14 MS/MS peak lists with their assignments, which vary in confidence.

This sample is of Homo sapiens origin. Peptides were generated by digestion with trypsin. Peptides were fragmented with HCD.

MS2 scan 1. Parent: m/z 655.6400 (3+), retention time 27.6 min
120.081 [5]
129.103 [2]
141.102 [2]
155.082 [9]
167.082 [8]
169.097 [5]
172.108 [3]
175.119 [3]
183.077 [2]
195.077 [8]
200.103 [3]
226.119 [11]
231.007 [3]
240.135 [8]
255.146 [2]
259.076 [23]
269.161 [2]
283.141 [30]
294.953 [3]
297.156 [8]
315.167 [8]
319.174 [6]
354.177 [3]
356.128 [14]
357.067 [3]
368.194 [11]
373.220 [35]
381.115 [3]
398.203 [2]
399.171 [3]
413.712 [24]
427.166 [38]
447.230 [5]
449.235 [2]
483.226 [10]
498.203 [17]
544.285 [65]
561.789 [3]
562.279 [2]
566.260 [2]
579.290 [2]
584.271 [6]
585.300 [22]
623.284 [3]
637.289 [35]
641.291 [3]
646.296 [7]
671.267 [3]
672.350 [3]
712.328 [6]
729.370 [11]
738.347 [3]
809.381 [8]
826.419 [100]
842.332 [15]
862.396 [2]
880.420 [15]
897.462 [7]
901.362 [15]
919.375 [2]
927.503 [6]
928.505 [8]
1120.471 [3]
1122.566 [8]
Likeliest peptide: QMPAAQDTPGAAPGQPGAGSR, probability 0.90
Theoretical neutral mass: 1963.9170 Da; Intensity explained: 50%; Backbone bonds with an ion: 9 of 20; Taxon: Homo sapiens; Measured neutral mass: 1963.898 Da
Assignments: 175.119 [y1] | 200.103 [int GAA] | 226.119 [int PGA] | 240.135 [int PAA] | 283.141 [int PGQ] | 297.156 [int PGAA] | 319.174 [y3] | 354.177 [int APGQ] | 368.194 [int PAAQ] | 413.712 [y9++] | 447.230 [y5] | 449.235 [y10++] | 544.285 [y6] | 561.789 [y13++] | 584.271 [int PAAQDT] | 672.350 [y7] | 712.328 [y8-NH3] | 729.370 [y8] | 809.381 [y9-NH3] | 826.419 [y9] | 880.420 [y10-NH3] | 897.462 [y10] | 1122.566 [y13]

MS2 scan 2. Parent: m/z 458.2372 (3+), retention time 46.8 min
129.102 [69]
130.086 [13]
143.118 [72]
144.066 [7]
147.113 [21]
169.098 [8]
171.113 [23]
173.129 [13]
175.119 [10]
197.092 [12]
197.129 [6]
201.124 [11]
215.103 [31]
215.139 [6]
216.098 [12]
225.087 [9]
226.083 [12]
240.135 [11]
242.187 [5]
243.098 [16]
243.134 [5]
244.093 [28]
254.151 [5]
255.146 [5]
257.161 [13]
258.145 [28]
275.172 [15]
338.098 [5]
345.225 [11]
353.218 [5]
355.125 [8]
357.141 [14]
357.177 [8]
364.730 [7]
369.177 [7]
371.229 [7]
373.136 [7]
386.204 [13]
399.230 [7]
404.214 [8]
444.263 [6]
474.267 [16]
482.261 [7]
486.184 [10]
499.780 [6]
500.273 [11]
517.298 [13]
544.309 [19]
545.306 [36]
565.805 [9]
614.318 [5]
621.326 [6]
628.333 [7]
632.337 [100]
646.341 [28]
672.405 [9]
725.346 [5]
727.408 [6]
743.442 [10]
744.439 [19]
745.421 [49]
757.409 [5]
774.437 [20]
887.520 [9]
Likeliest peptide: [Acetyl]-AENELKELEQK, probability 0.99
Theoretical neutral mass: 1371.6882 Da; Intensity explained: 42%; Backbone bonds with an ion: 9 of 10; Taxon: Homo sapiens; Measured neutral mass: 1371.690 Da
Assignments: 129.102 [y1-H2O] | 130.086 [y1-NH3] | 147.113 [y1] | 215.103 [a2] | 225.087 [b2-H2O] | 243.098 [b2] | 257.161 [y2-H2O] | 258.145 [y2-NH3] | 275.172 [y2] | 353.218 [int ELK-H2O] | 355.125 [int ENE-H2O] | 357.141 [b3] | 357.177 [int NEL] | 371.229 [int ELK] | 373.136 [int ENE] | 386.204 [y3-H2O] | 404.214 [y3] | 444.263 [y7++] | 486.184 [b4] | 499.780 [y8-H2O++] | 500.273 [y4-NH3] | 517.298 [y4] | 565.805 [y9++] | 621.326 [y10-H2O++] | 628.333 [y5-H2O] | 646.341 [y5] | 757.409 [y6-NH3] | 774.437 [y6] | 887.520 [y7]

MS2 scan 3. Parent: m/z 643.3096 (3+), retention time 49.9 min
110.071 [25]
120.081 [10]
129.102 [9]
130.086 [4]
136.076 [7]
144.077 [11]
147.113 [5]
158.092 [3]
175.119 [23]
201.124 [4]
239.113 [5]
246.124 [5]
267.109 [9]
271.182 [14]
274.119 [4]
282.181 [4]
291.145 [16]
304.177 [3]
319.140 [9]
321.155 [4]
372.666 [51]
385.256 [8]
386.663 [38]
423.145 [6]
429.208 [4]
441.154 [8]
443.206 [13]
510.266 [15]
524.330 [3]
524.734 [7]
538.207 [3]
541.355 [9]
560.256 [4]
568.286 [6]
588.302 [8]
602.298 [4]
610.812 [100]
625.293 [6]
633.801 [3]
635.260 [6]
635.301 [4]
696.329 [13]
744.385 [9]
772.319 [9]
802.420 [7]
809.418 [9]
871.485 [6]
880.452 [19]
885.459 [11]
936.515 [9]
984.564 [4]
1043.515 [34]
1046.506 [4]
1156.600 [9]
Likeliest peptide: [Carbamyl]-HEMPPHIYAIADTAYR, probability 0.99
Theoretical neutral mass: 1926.9047 Da; Intensity explained: 43%; Backbone bonds with an ion: 11 of 15; Taxon: Homo sapiens; Measured neutral mass: 1926.907 Da
Assignments: 110.071 [Imm-H] | 136.076 [Imm-Y] | 158.092 [y1-NH3] | 175.119 [y1] | 321.155 [y2-NH3] | 386.663 [b6++] | 423.145 [b3-H2O] | 441.154 [b3] | 443.206 [b7++] | 510.266 [y4] | 524.734 [b8++] | 538.207 [b4] | 560.256 [b9++] | 625.293 [y5] | 635.260 [b5] | 696.329 [y6] | 744.385 [y13++] | 772.319 [b6] | 809.418 [y7] | 880.452 [y8] | 1043.515 [y9] | 1156.600 [y10]

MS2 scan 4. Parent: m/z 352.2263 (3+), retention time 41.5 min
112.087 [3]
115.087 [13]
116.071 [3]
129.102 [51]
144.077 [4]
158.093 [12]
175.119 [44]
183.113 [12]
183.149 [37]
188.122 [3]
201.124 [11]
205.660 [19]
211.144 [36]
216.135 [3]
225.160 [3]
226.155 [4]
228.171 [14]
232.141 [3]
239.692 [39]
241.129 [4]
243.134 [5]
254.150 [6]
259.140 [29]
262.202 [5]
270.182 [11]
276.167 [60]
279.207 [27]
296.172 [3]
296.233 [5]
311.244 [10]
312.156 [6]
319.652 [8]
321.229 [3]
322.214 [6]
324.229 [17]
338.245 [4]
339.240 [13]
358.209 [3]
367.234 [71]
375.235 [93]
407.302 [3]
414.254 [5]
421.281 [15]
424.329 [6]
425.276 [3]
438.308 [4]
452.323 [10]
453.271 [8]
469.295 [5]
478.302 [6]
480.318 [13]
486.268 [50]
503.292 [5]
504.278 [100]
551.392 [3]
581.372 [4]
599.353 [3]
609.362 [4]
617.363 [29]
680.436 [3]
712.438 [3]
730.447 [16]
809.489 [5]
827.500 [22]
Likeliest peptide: VKPLLQ[Deamidated]VTR, probability 0.99
Theoretical neutral mass: 1053.6546 Da; Intensity explained: 63%; Backbone bonds with an ion: 8 of 8; Measured neutral mass: 1053.657 Da
Assignments: 112.087 [Imm-R-NH3] | 158.093 [y1-NH3] | 175.119 [y1] | 183.113 [int VT-H2O] | 188.122 [y3++] | 201.124 [int VT] | 211.144 [b2-NH3] | 226.155 [int KP] | 228.171 [b2] | 243.134 [int LQ[Deamidated]] | 259.140 [y2-NH3] | 276.167 [y2] | 324.229 [int PLL] | 339.240 [int KPL] | 358.209 [y3-NH3] | 375.235 [y3] | 414.254 [y7++] | 421.281 [b4-NH3] | 438.308 [b4] | 452.323 [int KPLL] | 453.271 [int PLLQ[Deamidated]] | 469.295 [y8-H2O++] | 478.302 [y8++] | 486.268 [y4-H2O] | 504.278 [y4] | 551.392 [b5] | 599.353 [y5-H2O] | 617.363 [y5] | 680.436 [b6] | 712.438 [y6-H2O] | 730.447 [y6] | 809.489 [y7-H2O] | 827.500 [y7]

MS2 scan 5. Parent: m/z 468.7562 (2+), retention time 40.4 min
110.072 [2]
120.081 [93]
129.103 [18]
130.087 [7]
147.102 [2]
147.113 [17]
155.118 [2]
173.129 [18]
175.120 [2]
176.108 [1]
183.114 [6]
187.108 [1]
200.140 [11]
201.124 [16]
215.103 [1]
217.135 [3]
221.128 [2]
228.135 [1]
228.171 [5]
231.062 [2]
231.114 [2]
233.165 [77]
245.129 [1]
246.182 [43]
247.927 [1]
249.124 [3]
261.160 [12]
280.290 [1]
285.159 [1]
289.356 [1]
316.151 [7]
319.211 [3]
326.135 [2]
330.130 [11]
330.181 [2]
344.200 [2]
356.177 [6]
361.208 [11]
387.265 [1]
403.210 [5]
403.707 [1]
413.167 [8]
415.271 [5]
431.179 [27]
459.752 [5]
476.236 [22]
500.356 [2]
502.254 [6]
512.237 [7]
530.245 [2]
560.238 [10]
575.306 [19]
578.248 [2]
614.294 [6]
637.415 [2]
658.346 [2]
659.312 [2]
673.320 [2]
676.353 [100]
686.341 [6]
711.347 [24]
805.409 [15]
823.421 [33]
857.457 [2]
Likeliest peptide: LFTVN[Deamidated]DVK, probability 0.99
Theoretical neutral mass: 935.4964 Da; Intensity explained: 82%; Backbone bonds with an ion: 7 of 7; Taxon: Homo sapiens; Measured neutral mass: 935.498 Da
Assignments: 120.081 [Imm-F] | 129.103 [y1-H2O] | 130.087 [y1-NH3] | 147.113 [y1] | 173.129 [int TV-CO] | 183.114 [int TV-H2O] | 187.108 [int VN[Deamidated]-CO] | 201.124 [int TV] | 215.103 [int VN[Deamidated]] | 221.128 [int FT-CO] | 228.171 [y2-H2O] | 231.062 [int N[Deamidated]D] | 231.114 [int FT-H2O] | 233.165 [a2] | 246.182 [y2] | 249.124 [int FT] | 261.160 [b2] | 316.151 [int TVN[Deamidated]] | 330.130 [int VN[Deamidated]D] | 344.200 [b3-H2O] | 361.208 [y3] | 403.210 [y7-H2O++] | 431.179 [int TVN[Deamidated]D] | 459.752 [prec-H2O++] | 476.236 [y4] | 575.306 [y5] | 658.346 [y6-H2O] | 673.320 [b6-H2O] | 676.353 [y6] | 805.409 [y7-H2O] | 823.421 [y7]

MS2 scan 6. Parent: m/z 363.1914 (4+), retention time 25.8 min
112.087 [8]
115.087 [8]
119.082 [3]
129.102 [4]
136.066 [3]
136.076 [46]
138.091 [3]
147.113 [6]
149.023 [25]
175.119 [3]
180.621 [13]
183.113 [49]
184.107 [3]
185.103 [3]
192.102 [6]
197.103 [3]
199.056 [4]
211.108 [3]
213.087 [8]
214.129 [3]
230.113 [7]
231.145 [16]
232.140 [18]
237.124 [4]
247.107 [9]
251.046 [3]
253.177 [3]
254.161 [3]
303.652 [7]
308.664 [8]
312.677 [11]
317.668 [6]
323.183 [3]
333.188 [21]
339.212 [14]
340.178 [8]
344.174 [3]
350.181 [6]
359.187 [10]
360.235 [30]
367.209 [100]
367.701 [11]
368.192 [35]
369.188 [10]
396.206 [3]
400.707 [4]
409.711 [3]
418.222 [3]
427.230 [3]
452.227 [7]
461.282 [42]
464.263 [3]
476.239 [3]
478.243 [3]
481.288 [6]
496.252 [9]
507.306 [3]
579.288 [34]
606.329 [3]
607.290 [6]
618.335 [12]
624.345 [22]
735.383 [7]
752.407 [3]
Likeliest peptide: EVRPDTQYTGRK, probability 0.99
Theoretical neutral mass: 1448.7372 Da; Intensity explained: 60%; Backbone bonds with an ion: 6 of 11; Taxon: Homo sapiens; Measured neutral mass: 1448.736 Da
Assignments: 112.087 [Imm-R-NH3] | 129.102 [y1-H2O] | 136.076 [Imm-Y] | 147.113 [y1] | 180.621 [y3++] | 184.107 [b3-H2O++] | 211.108 [b2-H2O] | 213.087 [int PD] | 214.129 [int GR] | 230.113 [int TQ] | 231.145 [y4++] | 254.161 [int RP] | 312.677 [y5++] | 360.235 [y3] | 367.209 [b3-H2O] | 367.701 [y6-H2O++] | 368.192 [b3-NH3] | 369.188 [int RPD] | 418.222 [y7-H2O++] | 427.230 [y7++] | 461.282 [y4] | 464.263 [b4-H2O] | 478.243 [int YTGR] | 579.288 [b5-H2O] | 624.345 [y5] | 735.383 [y6-NH3] | 752.407 [y6]

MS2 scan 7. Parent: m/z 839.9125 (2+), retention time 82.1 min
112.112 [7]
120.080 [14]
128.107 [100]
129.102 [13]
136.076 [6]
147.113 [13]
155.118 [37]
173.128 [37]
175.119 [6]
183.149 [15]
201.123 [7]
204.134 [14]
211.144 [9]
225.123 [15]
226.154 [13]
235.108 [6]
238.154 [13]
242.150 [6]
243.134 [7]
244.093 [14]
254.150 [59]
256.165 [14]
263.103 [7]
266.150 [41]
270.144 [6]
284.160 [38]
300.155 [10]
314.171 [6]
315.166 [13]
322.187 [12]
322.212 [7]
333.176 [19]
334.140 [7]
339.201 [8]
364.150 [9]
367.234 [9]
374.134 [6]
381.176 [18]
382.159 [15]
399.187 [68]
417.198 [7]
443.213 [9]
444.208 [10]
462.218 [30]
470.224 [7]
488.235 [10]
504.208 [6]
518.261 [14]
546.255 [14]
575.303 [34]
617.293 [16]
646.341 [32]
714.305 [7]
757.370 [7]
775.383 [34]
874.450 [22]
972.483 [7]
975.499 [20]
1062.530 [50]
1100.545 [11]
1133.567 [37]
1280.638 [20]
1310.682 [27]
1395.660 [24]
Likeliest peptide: [Acetyl]-LQDFASTVEALEEGK, probability 0.99
Theoretical neutral mass: 1677.8097 Da; Intensity explained: 74%; Backbone bonds with an ion: 13 of 14; Taxon: Homo sapiens; Measured neutral mass: 1677.810 Da
Assignments: 120.080 [Imm-F] | 128.107 [a1] | 129.102 [y1-H2O] | 147.113 [y1] | 173.128 [int TV-CO] | 201.123 [int TV] | 204.134 [y2] | 225.123 [int LE-H2O] | 235.108 [int DF-CO] | 243.134 [int LE] | 244.093 [int QD] | 256.165 [a2] | 263.103 [int DF] | 266.150 [b2-H2O] | 284.160 [b2] | 300.155 [int VEA] | 314.171 [int EAL] | 315.166 [y3-H2O] | 333.176 [y3] | 334.140 [int DFA] | 381.176 [b3-H2O] | 382.159 [b3-NH3] | 399.187 [b3] | 417.198 [int STVE] | 443.213 [int EALE] | 444.208 [y4-H2O] | 462.218 [y4] | 518.261 [a4] | 546.255 [b4] | 575.303 [y5] | 617.293 [b5] | 646.341 [y6] | 757.370 [y7-H2O] | 775.383 [y7] | 874.450 [y8] | 975.499 [y9] | 1062.530 [y10] | 1133.567 [y11] | 1280.638 [y12] | 1395.660 [y13]

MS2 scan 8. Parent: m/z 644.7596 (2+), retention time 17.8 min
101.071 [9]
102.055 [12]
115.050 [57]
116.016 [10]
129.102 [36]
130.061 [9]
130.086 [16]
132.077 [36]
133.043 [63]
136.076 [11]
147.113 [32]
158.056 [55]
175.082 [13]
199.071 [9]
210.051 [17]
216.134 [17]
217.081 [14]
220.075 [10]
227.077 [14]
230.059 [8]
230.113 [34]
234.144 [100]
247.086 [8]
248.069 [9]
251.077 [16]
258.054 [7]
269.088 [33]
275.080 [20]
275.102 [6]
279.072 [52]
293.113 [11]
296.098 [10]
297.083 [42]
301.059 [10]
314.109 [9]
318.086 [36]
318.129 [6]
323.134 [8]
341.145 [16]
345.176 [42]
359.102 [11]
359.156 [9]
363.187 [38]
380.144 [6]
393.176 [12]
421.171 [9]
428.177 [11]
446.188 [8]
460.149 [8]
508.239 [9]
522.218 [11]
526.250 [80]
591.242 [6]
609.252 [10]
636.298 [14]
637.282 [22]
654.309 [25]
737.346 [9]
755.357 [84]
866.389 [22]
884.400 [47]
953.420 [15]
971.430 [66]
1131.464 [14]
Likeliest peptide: [Carbamyl]-NC[Carbamidomethyl]SETQYESK, probability 0.99
Theoretical neutral mass: 1287.5037 Da; Intensity explained: 73%; Backbone bonds with an ion: 9 of 9; Taxon: Homo sapiens; Measured neutral mass: 1287.505 Da
Assignments: 101.071 [Imm-Q] | 102.055 [Imm-E] | 129.102 [y1-H2O] | 130.061 [a1] | 130.086 [y1-NH3] | 133.043 [Imm-C(cam)] | 136.076 [Imm-Y] | 147.113 [y1] | 158.056 [b1] | 199.071 [int SE-H2O] | 216.134 [y2-H2O] | 217.081 [int SE] | 220.075 [int C[Carbamidomethyl]S-CO] | 230.059 [int C[Carbamidomethyl]S-H2O] | 230.113 [int TQ] | 234.144 [y2] | 248.069 [int C[Carbamidomethyl]S] | 275.102 [int YE-H2O] | 293.113 [int YE] | 301.059 [b2-NH3] | 318.086 [b2] | 318.129 [int SET] | 341.145 [int ETQ-H2O] | 345.176 [y3-H2O] | 359.156 [int ETQ] | 363.187 [y3] | 380.144 [int YES] | 393.176 [int TQY] | 421.171 [int QYE] | 446.188 [int SETQ] | 508.239 [y4-H2O] | 522.218 [int ETQY] | 526.250 [y4] | 636.298 [y5-H2O] | 637.282 [y5-NH3] | 654.309 [y5] | 737.346 [y6-H2O] | 755.357 [y6] | 866.389 [y7-H2O] | 884.400 [y7] | 953.420 [y8-H2O] | 971.430 [y8] | 1131.464 [y9]

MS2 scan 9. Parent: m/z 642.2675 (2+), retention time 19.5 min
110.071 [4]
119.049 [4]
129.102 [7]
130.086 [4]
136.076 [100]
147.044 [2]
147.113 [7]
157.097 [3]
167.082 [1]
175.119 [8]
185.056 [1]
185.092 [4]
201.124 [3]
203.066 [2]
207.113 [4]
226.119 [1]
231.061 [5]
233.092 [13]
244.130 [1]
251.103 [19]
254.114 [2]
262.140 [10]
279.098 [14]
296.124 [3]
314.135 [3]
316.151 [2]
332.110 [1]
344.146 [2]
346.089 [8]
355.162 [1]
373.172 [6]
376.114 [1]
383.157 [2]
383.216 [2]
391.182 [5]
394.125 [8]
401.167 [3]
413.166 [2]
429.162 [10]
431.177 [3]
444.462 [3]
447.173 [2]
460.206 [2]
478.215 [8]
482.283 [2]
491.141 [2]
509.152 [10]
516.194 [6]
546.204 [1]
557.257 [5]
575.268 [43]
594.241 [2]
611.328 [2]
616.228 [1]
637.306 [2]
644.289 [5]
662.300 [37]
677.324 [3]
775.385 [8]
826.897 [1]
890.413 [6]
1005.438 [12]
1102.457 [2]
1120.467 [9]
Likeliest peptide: YDDDISPSEDK, probability 0.99
Theoretical neutral mass: 1282.5201 Da; Intensity explained: 84%; Backbone bonds with an ion: 10 of 10; Taxon: Homo sapiens; Measured neutral mass: 1282.520 Da
Assignments: 129.102 [y1-H2O] | 130.086 [y1-NH3] | 136.076 [Imm-Y] | 147.113 [y1] | 157.097 [int SP-CO] | 167.082 [int SP-H2O] | 185.092 [int SP] | 201.124 [int IS] | 203.066 [int DD-CO] | 231.061 [int DD] | 244.130 [y2-H2O] | 251.103 [a2] | 262.140 [y2] | 279.098 [b2] | 296.124 [int PSE-H2O] | 314.135 [int PSE] | 316.151 [int DIS] | 332.110 [int SED] | 344.146 [int DDI] | 346.089 [int DDD] | 373.172 [y3-H2O] | 376.114 [b3-H2O] | 391.182 [y3] | 394.125 [b3] | 401.167 [int SPSE] | 429.162 [int PSED] | 431.177 [int DDIS] | 460.206 [y4-H2O] | 478.215 [y4] | 491.141 [b4-H2O] | 509.152 [b4] | 557.257 [y5-H2O] | 575.268 [y5] | 644.289 [y6-H2O] | 662.300 [y6] | 775.385 [y7] | 890.413 [y8] | 1005.438 [y9] | 1102.457 [y10-H2O] | 1120.467 [y10]

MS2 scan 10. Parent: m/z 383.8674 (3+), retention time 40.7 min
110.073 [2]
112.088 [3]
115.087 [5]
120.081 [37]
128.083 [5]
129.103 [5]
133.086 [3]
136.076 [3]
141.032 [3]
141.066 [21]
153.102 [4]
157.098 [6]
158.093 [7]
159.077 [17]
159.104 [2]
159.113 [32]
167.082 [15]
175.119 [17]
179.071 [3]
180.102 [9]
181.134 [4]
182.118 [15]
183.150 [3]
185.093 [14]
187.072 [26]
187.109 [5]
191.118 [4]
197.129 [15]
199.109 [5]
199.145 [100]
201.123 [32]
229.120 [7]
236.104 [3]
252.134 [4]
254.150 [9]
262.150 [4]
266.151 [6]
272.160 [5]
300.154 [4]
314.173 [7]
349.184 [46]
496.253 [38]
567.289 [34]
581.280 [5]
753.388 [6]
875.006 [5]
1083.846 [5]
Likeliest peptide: ADIPSVAFSSR, probability 0.99
Theoretical neutral mass: 1148.5826 Da; Intensity explained: 40%; Backbone bonds with an ion: 8 of 10; Taxon: Homo sapiens; Measured neutral mass: 1148.580 Da
Assignments: 112.088 [Imm-R-NH3] | 120.081 [Imm-F] | 158.093 [y1-NH3] | 159.077 [a2] | 175.119 [y1] | 187.072 [b2] | 262.150 [y2] | 272.160 [a3] | 300.154 [b3] | 349.184 [y3] | 496.253 [y4] | 567.289 [y5] | 753.388 [y7]

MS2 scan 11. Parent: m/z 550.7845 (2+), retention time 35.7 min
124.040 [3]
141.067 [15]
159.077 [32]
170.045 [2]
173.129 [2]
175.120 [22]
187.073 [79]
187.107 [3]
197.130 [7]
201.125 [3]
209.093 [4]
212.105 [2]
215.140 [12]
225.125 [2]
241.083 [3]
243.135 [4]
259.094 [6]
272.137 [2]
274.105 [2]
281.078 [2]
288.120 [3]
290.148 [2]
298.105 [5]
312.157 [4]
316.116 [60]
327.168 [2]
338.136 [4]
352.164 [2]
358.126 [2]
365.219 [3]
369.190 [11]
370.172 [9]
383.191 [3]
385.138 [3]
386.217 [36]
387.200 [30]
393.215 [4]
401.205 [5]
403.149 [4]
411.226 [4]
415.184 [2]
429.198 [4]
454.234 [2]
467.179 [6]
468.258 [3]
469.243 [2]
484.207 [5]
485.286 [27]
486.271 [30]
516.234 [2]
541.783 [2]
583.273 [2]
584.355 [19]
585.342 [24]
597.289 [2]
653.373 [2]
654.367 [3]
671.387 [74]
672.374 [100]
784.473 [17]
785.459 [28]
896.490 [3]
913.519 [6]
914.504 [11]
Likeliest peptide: GEEISVVPN[Deamidated]R, probability 0.99
Theoretical neutral mass: 1099.5510 Da; Intensity explained: 67%; Backbone bonds with an ion: 8 of 9; Taxon: Homo sapiens; Measured neutral mass: 1099.554 Da
Assignments: 159.077 [a2] | 173.129 [int IS-CO] | 175.120 [y1] | 187.073 [b2] | 197.130 [int VP] | 201.125 [int IS] | 215.140 [int EI-CO] | 225.125 [int EI-H2O] | 241.083 [int EE-H2O] | 243.135 [int EI] | 259.094 [int EE] | 272.137 [y2-H2O] | 288.120 [a3] | 290.148 [y2] | 298.105 [b3-H2O] | 312.157 [int VPN[Deamidated]] | 316.116 [b3] | 369.190 [y3-H2O] | 370.172 [y3-NH3] | 387.200 [y3] | 401.205 [a4] | 411.226 [int VVPN[Deamidated]] | 429.198 [b4] | 468.258 [y4-H2O] | 469.243 [y4-NH3] | 486.271 [y4] | 516.234 [b5] | 541.783 [prec-H2O++] | 585.342 [y5] | 597.289 [b6-H2O] | 654.367 [y6-H2O] | 672.374 [y6] | 785.459 [y7] | 896.490 [y8-H2O] | 914.504 [y8]

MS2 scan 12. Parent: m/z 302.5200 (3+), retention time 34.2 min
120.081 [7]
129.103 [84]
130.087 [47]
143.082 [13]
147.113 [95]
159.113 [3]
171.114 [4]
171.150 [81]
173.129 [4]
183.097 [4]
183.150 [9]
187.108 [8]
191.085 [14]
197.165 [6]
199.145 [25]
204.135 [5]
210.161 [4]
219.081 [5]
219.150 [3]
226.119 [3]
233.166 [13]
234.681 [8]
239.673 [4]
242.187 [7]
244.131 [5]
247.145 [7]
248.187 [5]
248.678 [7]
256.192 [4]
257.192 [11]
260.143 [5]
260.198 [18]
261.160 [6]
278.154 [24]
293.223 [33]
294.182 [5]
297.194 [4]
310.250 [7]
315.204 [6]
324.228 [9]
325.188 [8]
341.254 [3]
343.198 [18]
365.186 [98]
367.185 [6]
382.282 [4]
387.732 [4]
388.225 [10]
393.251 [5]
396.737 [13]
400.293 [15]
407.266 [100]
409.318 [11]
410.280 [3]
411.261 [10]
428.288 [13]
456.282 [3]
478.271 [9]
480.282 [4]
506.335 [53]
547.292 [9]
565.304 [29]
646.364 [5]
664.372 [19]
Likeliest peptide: IKVSLSMK, probability 0.90
Theoretical neutral mass: 904.5416 Da; Intensity explained: 49%; Backbone bonds with an ion: 7 of 7; Taxon: Homo sapiens; Measured neutral mass: 904.538 Da
Assignments: 129.103 [y1-H2O] | 130.087 [y1-NH3] | 147.113 [y1] | 183.097 [y3++] | 242.187 [b2] | 260.143 [y2-H2O] | 278.154 [y2] | 297.194 [int KVS-H2O] | 315.204 [int KVS] | 324.228 [b3-NH3] | 341.254 [b3] | 365.186 [y3] | 387.732 [y7-H2O++] | 388.225 [y7-NH3++] | 396.737 [y7++] | 400.293 [a4] | 410.280 [b4-H2O] | 411.261 [b4-NH3] | 428.288 [b4] | 478.271 [y4] | 547.292 [y5-H2O] | 565.304 [y5] | 646.364 [y6-H2O] | 664.372 [y6]

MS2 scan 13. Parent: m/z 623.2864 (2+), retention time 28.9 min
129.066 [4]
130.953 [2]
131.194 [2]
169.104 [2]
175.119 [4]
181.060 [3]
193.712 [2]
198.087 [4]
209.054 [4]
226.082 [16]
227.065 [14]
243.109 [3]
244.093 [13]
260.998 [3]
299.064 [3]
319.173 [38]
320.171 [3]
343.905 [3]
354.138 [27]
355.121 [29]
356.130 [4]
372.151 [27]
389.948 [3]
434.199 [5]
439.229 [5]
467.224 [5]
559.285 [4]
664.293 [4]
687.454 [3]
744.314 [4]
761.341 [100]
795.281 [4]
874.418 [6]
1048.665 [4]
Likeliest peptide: QN[Deamidated]QIPTEDGSR, probability 0.70; or Q[Deamidated]NQIPTEDGSR, probability 0.20; or QNQ[Deamidated]IPTEDGSR, probability 0.05
Same sequence; the site is what is uncertain.
Taxon: Homo sapiens; Measured neutral mass: 1244.558 Da
Assignments, taking the likeliest candidate: 175.119 [y1] | 226.082 [b2-H2O] | 227.065 [b2-NH3] | 244.093 [b2] | 319.173 [y3] | 354.138 [b3-H2O] | 355.121 [b3-NH3] | 372.151 [b3] | 434.199 [y4] | 467.224 [b4-H2O] | 664.293 [y6] | 744.314 [y7-NH3] | 761.341 [y7] | 874.418 [y8]

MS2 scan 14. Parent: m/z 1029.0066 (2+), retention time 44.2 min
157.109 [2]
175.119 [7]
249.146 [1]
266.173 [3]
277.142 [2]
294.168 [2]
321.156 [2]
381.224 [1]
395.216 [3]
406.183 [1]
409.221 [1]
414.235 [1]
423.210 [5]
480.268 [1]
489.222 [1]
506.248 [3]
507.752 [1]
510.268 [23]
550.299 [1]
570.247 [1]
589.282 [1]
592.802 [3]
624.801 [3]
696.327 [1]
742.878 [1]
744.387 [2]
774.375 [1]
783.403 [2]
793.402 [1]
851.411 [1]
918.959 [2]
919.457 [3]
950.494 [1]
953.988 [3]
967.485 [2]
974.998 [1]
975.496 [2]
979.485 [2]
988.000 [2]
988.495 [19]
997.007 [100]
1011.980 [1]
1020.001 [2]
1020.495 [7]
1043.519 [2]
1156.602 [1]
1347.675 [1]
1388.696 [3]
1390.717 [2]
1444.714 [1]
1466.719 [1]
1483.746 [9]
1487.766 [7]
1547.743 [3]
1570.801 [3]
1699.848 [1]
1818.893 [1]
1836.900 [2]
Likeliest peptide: RHEM[Oxidation]PPHIYAIADTAYR, probability 0.99
Theoretical neutral mass: 2055.9949 Da; Intensity explained: 79%; Backbone bonds with an ion: 12 of 16; Taxon: Homo sapiens; Measured neutral mass: 2055.999 Da
Assignments: 157.109 [y1-H2O] | 175.119 [y1] | 266.173 [a2] | 277.142 [b2-NH3] | 294.168 [b2] | 321.156 [y2-NH3] | 395.216 [a3] | 406.183 [b3-NH3] | 409.221 [y3] | 423.210 [b3] | 506.248 [b4-CH4SO] | 507.752 [b8++] | 510.268 [y4] | 570.247 [b4] | 589.282 [b9++] | 624.801 [b10++] | 696.327 [y6] | 744.387 [y13++] | 774.375 [b13++] | 851.411 [b15-H2O++] | 950.494 [b8-CH4SO] | 997.007 [prec-CH4SO++] | 1020.001 [prec-H2O++] | 1020.495 [prec-NH3++] | 1043.519 [y9] | 1156.602 [y10] | 1390.717 [y12] | 1483.746 [b13-CH4SO] | 1487.766 [y13] | 1547.743 [b13] | 1570.801 [y14-CH4SO] | 1699.848 [y15-CH4SO] | 1818.893 [b16-CH4SO] | 1836.900 [y16-CH4SO]